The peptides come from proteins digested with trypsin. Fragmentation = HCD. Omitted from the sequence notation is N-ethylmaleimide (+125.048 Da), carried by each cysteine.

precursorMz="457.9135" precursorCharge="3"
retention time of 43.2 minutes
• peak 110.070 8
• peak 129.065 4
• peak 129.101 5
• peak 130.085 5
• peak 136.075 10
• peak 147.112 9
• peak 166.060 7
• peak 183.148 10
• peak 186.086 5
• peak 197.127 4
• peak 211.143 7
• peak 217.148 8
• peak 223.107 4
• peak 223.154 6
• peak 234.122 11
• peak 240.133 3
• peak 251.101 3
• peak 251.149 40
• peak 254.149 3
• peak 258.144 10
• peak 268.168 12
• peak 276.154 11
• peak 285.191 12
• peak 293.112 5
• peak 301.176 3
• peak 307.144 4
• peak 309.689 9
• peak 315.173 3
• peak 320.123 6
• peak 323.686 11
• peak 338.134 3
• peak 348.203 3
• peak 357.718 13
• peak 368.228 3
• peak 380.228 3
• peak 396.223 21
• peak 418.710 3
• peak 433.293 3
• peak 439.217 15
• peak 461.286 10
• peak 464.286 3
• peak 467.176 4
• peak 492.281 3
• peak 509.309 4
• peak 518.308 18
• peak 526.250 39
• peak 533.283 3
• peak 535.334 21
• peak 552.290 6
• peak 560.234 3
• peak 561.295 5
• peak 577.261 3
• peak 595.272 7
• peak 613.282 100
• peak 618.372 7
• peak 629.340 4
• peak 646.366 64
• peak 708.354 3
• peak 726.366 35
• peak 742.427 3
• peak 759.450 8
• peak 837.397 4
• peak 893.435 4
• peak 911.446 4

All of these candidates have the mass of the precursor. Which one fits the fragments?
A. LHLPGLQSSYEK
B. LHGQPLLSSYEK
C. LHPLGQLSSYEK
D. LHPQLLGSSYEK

Option C: LHPLGQLSSYEK. b and y ions matched in the spectrum: 13 for A, 14 for B, 17 for C and 11 for D.

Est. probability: 99%
Assignments: 613.282 y5, 646.366 b6, 251.149 b2, 526.250 y4, 726.366 y6, 396.223 int(PLGQ), 518.308 b5, 439.217 y3, 276.154 y2, 323.686 b6 2+, 258.144 y2-H2O, 183.148 int(PL-CO), 136.075 immonium Y, 461.286 b4, 147.112 y1, 110.070 immonium H, 759.450 b7, 618.372 a6, 595.272 y5-H2O, 211.143 int(PL), 552.290 y10-H2O 2+, 320.123 int(SSY-H2O), 223.154 a2, 186.086 int(GQ), 561.295 y10 2+, 129.101 y1-H2O, 293.112 int(YE), 130.085 y1-NH3, 837.397 y7-NH3, 223.107 int(SY-CO), 509.309 int(PLGQL), 911.446 y8, 307.144 y5 2+, 629.340 b6-NH3, 893.435 y8-H2O, 467.176 int(SSYE), 708.354 y6-H2O, 742.427 b7-NH3, 315.173 b6-NH3 2+, 338.134 int(SSY), 433.293 a4, 251.101 int(SY), 418.710 y7-H2O 2+, 380.228 b7 2+, 348.203 b3